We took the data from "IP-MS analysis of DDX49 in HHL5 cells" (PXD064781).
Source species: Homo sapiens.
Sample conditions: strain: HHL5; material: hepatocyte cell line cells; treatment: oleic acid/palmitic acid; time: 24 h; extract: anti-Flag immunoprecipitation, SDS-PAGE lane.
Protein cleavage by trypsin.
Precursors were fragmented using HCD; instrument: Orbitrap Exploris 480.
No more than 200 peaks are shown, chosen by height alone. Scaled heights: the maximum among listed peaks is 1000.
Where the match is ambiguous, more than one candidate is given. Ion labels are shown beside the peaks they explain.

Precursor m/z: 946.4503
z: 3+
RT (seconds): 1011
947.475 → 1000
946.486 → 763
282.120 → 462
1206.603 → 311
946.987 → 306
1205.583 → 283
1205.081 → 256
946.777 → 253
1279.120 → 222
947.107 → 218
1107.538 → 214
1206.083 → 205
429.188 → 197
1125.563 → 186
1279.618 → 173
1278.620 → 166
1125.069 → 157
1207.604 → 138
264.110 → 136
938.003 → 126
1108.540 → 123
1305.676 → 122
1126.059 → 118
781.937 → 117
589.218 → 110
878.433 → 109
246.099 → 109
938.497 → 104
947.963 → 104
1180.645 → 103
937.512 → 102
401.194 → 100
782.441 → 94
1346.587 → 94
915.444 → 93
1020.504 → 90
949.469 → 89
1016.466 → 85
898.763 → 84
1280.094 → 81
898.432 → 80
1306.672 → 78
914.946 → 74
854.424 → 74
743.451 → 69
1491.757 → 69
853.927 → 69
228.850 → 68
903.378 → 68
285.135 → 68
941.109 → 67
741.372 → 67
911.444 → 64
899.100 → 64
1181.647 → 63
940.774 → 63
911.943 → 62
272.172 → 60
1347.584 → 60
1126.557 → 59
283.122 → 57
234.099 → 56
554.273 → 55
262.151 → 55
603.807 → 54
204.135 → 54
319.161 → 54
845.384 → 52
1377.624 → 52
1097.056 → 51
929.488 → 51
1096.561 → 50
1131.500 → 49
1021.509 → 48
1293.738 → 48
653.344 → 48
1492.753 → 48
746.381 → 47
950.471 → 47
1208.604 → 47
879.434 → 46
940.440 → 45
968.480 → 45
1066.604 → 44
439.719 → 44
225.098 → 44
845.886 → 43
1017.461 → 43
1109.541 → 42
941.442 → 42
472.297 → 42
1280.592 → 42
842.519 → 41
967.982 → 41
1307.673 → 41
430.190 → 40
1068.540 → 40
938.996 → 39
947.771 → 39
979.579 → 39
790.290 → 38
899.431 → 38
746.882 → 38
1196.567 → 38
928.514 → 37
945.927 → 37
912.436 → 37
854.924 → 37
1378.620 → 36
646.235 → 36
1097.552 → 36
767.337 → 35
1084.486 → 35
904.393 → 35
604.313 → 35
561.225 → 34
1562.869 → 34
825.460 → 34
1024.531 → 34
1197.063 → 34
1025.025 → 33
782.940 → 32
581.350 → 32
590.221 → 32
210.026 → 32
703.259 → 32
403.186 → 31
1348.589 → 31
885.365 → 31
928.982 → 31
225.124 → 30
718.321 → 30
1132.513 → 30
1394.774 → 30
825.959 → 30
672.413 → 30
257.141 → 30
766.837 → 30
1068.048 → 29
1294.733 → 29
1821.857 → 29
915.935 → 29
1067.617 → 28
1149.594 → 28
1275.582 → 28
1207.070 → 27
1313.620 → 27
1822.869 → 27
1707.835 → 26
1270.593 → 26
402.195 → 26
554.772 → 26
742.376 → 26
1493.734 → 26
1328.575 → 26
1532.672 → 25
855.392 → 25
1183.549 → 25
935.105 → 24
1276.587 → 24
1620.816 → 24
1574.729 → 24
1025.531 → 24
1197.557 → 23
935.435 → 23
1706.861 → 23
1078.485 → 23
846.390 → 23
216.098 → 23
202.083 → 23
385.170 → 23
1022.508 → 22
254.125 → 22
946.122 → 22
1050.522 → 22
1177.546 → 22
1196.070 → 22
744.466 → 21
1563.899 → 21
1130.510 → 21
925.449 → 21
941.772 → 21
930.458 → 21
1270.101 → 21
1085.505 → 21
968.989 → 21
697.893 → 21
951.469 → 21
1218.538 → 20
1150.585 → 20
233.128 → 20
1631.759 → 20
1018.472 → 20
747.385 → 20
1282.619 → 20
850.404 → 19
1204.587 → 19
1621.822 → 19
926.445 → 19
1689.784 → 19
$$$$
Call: none found